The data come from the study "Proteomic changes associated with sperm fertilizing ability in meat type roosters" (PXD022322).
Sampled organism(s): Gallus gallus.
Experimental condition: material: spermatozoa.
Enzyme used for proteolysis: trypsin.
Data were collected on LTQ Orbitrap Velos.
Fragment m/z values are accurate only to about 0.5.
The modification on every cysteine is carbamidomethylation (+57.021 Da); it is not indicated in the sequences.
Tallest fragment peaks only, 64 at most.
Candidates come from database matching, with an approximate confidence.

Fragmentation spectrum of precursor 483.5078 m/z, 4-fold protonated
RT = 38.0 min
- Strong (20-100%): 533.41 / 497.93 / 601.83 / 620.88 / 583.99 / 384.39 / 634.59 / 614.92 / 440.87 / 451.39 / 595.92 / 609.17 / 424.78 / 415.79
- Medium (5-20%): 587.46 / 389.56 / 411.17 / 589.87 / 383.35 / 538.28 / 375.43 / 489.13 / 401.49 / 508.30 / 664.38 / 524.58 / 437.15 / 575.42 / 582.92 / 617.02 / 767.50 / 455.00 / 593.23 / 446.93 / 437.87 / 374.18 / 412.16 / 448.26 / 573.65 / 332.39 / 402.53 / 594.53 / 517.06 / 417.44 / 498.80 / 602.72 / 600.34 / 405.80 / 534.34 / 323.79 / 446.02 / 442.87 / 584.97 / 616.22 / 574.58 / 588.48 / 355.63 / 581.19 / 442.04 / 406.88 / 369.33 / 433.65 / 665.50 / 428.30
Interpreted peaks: 383.35 is b7 2+ or y3-H2O; 440.87 is y8 2+; 497.93 is y9 2+; 533.41 is y10 2+; 538.28 is y4; 582.92 is b11 2+; 583.99 is y11 2+; 601.83 is y16 3+; 620.88 is y17 3+; 634.59 is y12 2+; 664.38 is b6; 665.50 is b6 isotope; 767.50 is y7
Possible identities:
* AGSRYETTANLGTAHLLR	near certain, 99%
Modified residues: none
Mass error: +0.0 ppm
Explained intensity: 44%
Cleavages seen: 9 of 17
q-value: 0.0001
Order not fixed by the main ion series: S3-E6, G12-A14, H15-R18